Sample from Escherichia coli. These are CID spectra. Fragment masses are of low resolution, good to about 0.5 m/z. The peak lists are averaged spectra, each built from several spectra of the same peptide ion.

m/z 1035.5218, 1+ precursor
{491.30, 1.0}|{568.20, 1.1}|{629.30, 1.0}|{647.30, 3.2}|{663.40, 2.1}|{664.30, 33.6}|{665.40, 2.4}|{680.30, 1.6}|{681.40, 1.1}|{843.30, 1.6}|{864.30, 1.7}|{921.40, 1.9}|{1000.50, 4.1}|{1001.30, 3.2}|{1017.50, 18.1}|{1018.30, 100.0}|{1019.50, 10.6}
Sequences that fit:
#1 NGAEGVGLYR | 90%
Modified residues: none
Chemical formula: C44H70N14O15
Share of listed intensity explained: 82%
Backbone bonds with an ion: 1 of 9
Species: Escherichia coli
Peaks accounted for:
m/z 664.30: y6
m/z 665.40: y6 13C
m/z 1017.50: precursor-H2O
m/z 1018.30: precursor-NH3